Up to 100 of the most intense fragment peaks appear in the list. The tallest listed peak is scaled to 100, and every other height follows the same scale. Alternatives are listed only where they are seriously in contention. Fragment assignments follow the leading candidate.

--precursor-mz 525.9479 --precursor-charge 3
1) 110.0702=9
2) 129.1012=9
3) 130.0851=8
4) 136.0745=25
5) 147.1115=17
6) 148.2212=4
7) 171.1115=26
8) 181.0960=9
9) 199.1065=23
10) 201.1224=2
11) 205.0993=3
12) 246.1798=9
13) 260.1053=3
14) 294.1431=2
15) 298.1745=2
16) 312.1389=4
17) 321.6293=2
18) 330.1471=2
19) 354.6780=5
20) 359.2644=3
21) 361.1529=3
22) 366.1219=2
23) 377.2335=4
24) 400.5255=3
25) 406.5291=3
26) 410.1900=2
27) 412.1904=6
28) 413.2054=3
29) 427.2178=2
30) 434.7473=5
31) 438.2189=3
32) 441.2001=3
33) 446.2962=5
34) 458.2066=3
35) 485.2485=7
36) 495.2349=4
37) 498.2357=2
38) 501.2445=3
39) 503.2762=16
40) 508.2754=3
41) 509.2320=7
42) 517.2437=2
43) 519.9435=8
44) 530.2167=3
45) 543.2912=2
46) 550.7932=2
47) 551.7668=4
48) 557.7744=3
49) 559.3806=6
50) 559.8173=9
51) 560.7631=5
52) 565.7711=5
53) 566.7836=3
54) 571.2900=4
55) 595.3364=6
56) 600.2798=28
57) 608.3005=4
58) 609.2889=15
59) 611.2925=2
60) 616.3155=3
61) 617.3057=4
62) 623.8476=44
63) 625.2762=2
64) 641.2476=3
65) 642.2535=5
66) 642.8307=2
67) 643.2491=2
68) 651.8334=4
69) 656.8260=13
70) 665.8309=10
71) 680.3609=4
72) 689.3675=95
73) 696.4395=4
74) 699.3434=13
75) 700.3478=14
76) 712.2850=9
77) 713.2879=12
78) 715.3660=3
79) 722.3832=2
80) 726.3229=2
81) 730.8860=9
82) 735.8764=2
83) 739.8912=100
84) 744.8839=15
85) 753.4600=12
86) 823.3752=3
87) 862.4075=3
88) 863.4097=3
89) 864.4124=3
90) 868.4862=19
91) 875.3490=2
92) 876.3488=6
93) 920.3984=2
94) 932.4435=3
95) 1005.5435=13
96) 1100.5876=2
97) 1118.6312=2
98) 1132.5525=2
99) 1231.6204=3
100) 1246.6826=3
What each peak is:
ion	m/z
immonium H	110.0702
y1-H2O	129.1012
y1-NH3	130.0851
y1	147.1115
a2	171.1115
b2-H2O	181.0960
b2	199.1065
internal-LS	201.1224
y2	246.1798
internal-MGA	260.1053
b3-H2O	312.1389
b3	330.1471
b7²⁺	354.6780
y3	359.2644
internal-TMGA	361.1529
y7²⁺	377.2335
b8²⁺	412.1904
y8²⁺	434.7473
y4	446.2962
b5	458.2066
y9²⁺	503.2762
b10²⁺	509.2320
prec-H2O³⁺	519.9435
a6	543.2912
y5	559.3806
y10²⁺	559.8173
b11²⁺	565.7711
b6	571.2900
y11²⁺	595.3364
b12-H2O²⁺	600.2798
b12²⁺	609.2889
y12²⁺	623.8476
b13-H2O²⁺	656.8260
b13²⁺	665.8309
y13-H2O²⁺	680.3609
y13²⁺	689.3675
y6	696.4395
b14²⁺	715.3660
y14-H2O²⁺	730.8860
y14²⁺	739.8912
y7	753.4600
b8	823.3752
y8	868.4862
y9	1005.5435
y10	1118.6312
y12	1246.6826
First choice: PTMGALHDGHLSLVK, probability 0.99
Modified residues: none
Elemental formula: C69H114N20O20S
Monoisotopic mass: 1574.8239 Da
Mass error: -1.3 ppm
Bonds covered: 14 of 14
Cleavage: one end was not made by the enzyme
Stretches of unproven order: none

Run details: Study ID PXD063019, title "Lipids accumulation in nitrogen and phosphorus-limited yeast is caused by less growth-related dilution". Species in the dataset: Yarrowia lipolytica and Rhodotorula toruloides. Experimental condition: strain: IFO0880; material: cells; method: label-free data-dependent acquisition, Orbitrap Fusion Lumos. The enzyme used for digestion was trypsin. Fragmentation used: HCD.